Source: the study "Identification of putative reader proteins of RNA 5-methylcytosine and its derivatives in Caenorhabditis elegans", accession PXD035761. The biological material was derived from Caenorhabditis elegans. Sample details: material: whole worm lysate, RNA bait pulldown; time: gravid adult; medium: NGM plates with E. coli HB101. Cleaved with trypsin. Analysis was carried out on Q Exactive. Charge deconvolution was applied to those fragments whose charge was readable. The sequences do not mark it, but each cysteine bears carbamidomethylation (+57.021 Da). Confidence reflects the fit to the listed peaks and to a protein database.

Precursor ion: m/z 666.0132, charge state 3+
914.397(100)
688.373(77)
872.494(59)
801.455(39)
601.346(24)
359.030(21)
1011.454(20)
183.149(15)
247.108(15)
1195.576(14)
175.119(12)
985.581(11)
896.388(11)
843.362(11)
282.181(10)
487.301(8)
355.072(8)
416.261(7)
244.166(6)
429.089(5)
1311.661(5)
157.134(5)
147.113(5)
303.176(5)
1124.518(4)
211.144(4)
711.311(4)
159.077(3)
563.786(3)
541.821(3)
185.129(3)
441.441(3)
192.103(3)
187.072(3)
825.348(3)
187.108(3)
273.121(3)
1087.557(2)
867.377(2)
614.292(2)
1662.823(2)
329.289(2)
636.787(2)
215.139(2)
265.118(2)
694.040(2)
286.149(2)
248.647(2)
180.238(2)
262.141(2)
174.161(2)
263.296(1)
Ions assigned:
175.119 → y1 +R
303.176 → y2 +Q
416.261 → y3 +I
487.301 → y4 +A
601.346 → y5 +N
688.373 → y6 +S
801.455 → y7 +I
872.494 → y8 +A
985.581 → y9 +I
541.821 → y10 2+ +P
614.292 → b5
843.362 → b7 +DN
914.397 → b8 +A
1011.454 → b9 +P
1195.576 → b11 +IA
286.149 → y2-NH3
711.311 → b6-H2O
825.348 → b7-H2O
896.388 → b8-H2O
215.139 → a2
157.134 → internal IA-CO
159.077 → internal AD-CO
183.149 → internal PI-CO
185.129 → internal IA
187.072 → internal AD
211.144 → internal PI
273.121 → internal SNA
282.181 → internal API
Call: ELYHADNAPIAISNAIQR, very high
Calculated mass: 1995.0174 Da
Precursor error: +0.2 ppm
Bond coverage: 12 of 17
Protein: DNA replication licensing factor MCM7 (mcm-7, O16297)
Location: 677-694